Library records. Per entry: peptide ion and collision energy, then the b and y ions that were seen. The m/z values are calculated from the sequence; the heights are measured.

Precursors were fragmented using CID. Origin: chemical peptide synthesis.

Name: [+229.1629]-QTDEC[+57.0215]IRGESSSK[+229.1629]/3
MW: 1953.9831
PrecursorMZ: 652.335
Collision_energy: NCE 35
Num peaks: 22
358.229 60 b1
376.276 50 y1
459.276 30 b2
463.308 60 y2
490.272 30 y7++
546.814 40 y8++
550.340 80 y3
566.785 140 b7++
574.303 529 b3
595.295 40 b8++
626.829 140 y9++
637.372 290 y4
659.817 50 b9++
691.351 999 y10++
703.346 110 b4
748.864 50 y11++
766.414 20 y5
790.365 40 b12++
799.388 280 y12++
823.436 190 y6
863.377 200 b5
976.461 50 b6

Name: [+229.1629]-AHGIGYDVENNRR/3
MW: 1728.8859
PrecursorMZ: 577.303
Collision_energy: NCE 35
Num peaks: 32
175.119 40 y1
219.637 20 b2++
248.147 70 b3++
280.157 150 y4++
301.207 70 b1
304.690 30 b4++
331.220 10 y2
333.200 110 b5++
344.678 10 y5++
394.212 999 y6++
414.732 40 b6++
438.266 50 b2
445.263 20 y3
451.726 30 y7++
472.245 320 b7++
495.288 90 b3
521.780 100 b8++
533.257 90 y8++
561.768 290 y9++
586.301 20 b9++
608.372 60 b4
643.322 40 b10++
646.821 100 y11++
665.393 30 b5
688.349 30 y5
700.344 30 b11++
715.350 140 y12++
778.394 220 b12++
787.417 480 y6
828.457 20 b6
943.484 330 b7
1171.594 40 b9

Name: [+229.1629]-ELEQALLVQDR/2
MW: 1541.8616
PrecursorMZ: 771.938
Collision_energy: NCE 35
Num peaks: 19
290.146 40 y2
359.213 509 b1
418.204 110 y3
472.297 340 b2
517.273 230 y4
601.339 659 b3
630.357 300 y5
729.398 679 b4
743.441 320 y6
800.435 799 b5
814.478 350 y7
913.519 999 b6
942.537 579 y8
1026.603 909 b7
1071.579 529 y9
1125.672 529 b8
1184.663 649 y10
1253.730 90 b9
1368.757 719 b10

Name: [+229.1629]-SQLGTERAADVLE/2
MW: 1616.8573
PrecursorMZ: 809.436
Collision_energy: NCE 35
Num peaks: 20
317.202 10 b1
445.261 40 b2
501.283 40 b7++
530.767 20 y10++
536.801 10 b8++
558.345 50 b3
572.320 40 b9++
615.366 20 b4
629.833 999 b10++
679.367 240 b11++
716.414 30 b5
735.909 340 b12++
773.415 50 y7
845.457 60 b6
1003.505 10 y9
1060.527 50 y10
1173.611 30 y11
1258.659 10 b10
1301.670 10 y12
1357.727 10 b11